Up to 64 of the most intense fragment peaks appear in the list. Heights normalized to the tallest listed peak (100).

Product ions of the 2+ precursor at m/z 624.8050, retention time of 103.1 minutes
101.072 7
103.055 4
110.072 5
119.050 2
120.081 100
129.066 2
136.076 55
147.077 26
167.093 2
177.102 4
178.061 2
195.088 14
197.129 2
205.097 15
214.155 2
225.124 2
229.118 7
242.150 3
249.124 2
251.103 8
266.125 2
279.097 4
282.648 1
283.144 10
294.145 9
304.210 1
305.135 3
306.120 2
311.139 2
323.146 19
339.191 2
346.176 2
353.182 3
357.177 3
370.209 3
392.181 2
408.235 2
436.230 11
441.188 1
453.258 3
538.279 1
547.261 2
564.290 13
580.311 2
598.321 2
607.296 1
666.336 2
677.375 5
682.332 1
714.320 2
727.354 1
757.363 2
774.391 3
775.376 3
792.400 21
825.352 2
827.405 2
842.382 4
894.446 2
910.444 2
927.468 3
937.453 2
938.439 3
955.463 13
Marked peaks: 120.081 is immonium F, 136.076 is immonium Y, 147.077 is y2, 792.400 is b7, 323.146 is b3, 205.097 is internal FG, 195.088 is b2, 564.290 is b5, 955.463 is b8, 436.230 is b4, 283.144 is internal YF-CO, 294.145 is y3, 251.103 is internal DY-CO, 229.118 is internal LD, 101.072 is immonium Q, 677.375 is b6, 110.072 is immonium H, 279.097 is internal DY, 177.102 is internal FG-CO, 242.150 is internal QL, 305.135 is b3-H2O, 938.439 is b8-NH3, 357.177 is internal QLD, 370.209 is internal QLQ, 775.376 is b7-NH3, 774.391 is b7-H2O, 927.468 is a8, 547.261 is b5-NH3, 129.066 is y2-H2O, 311.139 is internal YF, 306.120 is b3-NH3, 937.453 is b8-H2O, 167.093 is a2, 392.181 is internal LDY, 339.191 is b6++, 266.125 is internal HQ, 408.235 is a4, 214.155 is internal QL-CO, 282.648 is b5++
Suggested sequence: GHQLQLDYFGA (confidence 99%)
Explained intensity: 88%; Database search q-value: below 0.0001; Protein match: SPARC-like protein 1 (SPARCL1, Q14515); Measured neutral mass: 1247.595 Da

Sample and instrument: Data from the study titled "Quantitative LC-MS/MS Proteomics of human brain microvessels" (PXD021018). Taxon: Homo sapiens. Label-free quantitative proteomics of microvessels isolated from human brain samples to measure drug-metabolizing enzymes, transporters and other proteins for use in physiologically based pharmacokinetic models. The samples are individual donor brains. Sample conditions: material: brain microvessels; extract: tryptic peptides (FASP). The protein sample was treated with trypsin for digestion. Fragmentation was carried out by HCD, with Q Exactive HF as the instrument.